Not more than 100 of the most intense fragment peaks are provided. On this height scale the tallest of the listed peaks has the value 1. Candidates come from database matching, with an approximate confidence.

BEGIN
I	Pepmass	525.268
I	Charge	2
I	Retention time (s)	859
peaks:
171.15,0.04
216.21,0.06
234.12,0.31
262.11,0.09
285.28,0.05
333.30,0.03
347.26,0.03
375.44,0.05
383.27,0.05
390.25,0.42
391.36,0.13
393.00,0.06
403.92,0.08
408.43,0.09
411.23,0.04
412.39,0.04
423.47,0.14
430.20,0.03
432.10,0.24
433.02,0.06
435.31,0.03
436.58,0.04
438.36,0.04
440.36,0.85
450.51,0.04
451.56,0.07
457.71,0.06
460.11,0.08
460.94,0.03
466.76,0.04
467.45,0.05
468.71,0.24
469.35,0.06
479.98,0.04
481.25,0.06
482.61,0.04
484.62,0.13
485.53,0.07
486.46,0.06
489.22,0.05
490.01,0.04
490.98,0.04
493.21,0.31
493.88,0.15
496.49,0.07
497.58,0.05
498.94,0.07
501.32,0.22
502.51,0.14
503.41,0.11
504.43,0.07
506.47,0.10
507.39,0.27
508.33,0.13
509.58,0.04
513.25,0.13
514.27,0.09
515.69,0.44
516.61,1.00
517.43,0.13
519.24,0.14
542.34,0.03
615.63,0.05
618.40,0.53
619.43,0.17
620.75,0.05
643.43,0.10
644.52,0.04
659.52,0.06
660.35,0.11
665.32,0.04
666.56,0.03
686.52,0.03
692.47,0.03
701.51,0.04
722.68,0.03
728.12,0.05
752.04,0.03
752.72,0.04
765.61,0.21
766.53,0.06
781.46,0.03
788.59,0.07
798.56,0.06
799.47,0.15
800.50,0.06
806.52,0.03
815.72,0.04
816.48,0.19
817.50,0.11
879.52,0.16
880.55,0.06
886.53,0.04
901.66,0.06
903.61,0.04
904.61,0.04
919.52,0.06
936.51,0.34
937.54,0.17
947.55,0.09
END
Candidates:
1. LGNM[Oxidation]VEGVSK [0.99]
Molecular formula: C43H76N12O16S
Explained intensity: 53%
Bond coverage: 9 of 9
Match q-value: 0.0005
From protein: Large ribosomal subunit protein uL6 (rplF, P46898)
Position in protein: 73-82
Protein's organism: Bacillus subtilis
Measured neutral mass: 1048.521 Da
Peptide ends: one end was not made by the enzyme
Residues the ladder does not order: none
Fragment ions:
mz,ion
171.15,b2
216.21,y2-H2O
234.12,y2
285.28,b3
333.30,y3
390.25,y4
391.36,y4 13C
432.10,b4
433.02,b4 13C
440.36,y8 2+
468.71,y9 2+
501.32,y5-H2O
513.25,b5-H2O
516.61,precursor-H2O 2+
519.24,y5
618.40,y6
619.43,y6 13C
660.35,b6
799.47,b8-NH3
800.50,b8-NH3 13C
816.48,b8
817.50,b8 13C
879.52,y8
880.55,y8 13C
886.53,b9-NH3
903.61,b9
936.51,y9
937.54,y9 13C

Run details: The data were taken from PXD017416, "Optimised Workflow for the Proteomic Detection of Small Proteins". Derived from Bacillus subtilis subsp. subtilis str. 168. The sample: strain: 168 trp+; material: cells (intracellular proteins); extract: Lys-C digest; method: LTQ Orbitrap Elite, CID. The technique used to fragment the peptides was CID. Fragment masses are of low resolution, good to about 0.5 m/z.